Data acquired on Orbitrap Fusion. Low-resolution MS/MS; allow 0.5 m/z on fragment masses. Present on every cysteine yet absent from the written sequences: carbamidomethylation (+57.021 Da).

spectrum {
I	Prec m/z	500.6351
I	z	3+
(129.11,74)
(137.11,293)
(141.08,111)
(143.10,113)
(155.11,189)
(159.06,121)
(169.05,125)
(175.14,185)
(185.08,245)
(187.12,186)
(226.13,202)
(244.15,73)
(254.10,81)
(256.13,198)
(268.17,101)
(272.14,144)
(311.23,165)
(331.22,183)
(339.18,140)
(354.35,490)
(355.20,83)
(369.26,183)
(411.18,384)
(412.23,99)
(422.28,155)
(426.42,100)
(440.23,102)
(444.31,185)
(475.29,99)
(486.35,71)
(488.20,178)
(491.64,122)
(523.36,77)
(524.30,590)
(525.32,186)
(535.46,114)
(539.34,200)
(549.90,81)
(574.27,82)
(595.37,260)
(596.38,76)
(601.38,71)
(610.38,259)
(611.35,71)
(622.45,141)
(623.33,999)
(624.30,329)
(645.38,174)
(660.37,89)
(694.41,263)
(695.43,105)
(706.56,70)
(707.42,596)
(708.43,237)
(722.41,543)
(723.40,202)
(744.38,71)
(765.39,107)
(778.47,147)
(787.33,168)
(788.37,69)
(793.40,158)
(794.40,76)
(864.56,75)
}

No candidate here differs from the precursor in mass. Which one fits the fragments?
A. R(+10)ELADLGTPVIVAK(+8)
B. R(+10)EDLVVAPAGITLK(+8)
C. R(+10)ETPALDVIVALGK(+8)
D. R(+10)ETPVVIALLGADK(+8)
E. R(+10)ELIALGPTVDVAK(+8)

R(+10)EDLVVAPAGITLK(+8) (B).

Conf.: very high
Fragment annotation: 137.11: y1-H2O, 155.11: y1, 185.08: y3(2+), 268.17: y2, 354.35: y7(2+), 369.26: y3, 411.18: b3, 412.23: b3 13C, 524.30: b4, 525.32: b4 13C, 539.34: y5, 595.37: a5, 610.38: y6, 611.35: y6 13C, 623.33: b5, 624.30: b5 13C, 694.41: a6, 707.42: y7, 708.43: y7 13C, 722.41: b6, 723.40: b6 13C, 778.47: y8, 793.40: b7, 794.40: b7 13C